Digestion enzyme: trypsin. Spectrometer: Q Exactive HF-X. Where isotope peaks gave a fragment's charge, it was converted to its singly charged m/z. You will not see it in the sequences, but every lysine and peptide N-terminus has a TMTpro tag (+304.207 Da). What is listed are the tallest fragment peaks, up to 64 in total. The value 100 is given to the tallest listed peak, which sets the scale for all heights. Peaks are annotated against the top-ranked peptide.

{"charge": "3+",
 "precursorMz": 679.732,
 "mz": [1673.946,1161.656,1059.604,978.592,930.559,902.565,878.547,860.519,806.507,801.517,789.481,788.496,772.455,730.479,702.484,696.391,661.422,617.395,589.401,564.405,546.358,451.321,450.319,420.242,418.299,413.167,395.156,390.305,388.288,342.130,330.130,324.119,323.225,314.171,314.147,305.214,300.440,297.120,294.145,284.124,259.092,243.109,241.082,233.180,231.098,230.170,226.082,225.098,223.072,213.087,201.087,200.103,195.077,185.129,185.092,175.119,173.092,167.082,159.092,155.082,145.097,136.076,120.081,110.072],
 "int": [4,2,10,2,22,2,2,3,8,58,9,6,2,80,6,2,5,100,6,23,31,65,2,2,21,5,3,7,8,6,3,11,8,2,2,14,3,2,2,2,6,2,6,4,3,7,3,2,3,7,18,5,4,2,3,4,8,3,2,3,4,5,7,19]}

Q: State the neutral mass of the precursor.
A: Neutral mass: 2036.174 Da; formula: (m/z − 1.00728) × 3.

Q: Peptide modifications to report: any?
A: Nope.

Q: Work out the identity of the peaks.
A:
451.321 → y1
564.405 → y2
806.507 → y4
978.592 → y6
418.299 → b1
546.358 → b2
617.395 → b3
730.479 → b4
801.517 → b5
930.559 → b6
1059.604 → b7
661.422 → y3-NH3
788.496 → y4-H2O
789.481 → y4-NH3
860.519 → y5-NH3
390.305 → a1
589.401 → a3
702.484 → a4
902.565 → a6
145.097 → TA-CO internal
155.082 → TA-H2O internal
173.092 → TA internal
185.129 → AL internal
200.103 → QA internal
201.087 → AE internal
213.087 → ET-H2O internal
231.098 → ET internal
241.082 → EE-H2O internal
243.109 → QN internal
259.092 → EE internal
314.147 → AQN internal
314.171 → LAE internal
330.130 → AEE internal
305.214 → tag ion

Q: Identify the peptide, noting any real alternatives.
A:
1) IQALAEETAQNLK (prob. 0.99)

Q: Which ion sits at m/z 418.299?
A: You are looking at b1 at m/z 418.299, which corresponds to the first residue (I), charge 1+.

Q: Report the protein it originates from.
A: Exocyst complex component 8 (EXOC8, Q8IYI6), residues 48 to 60.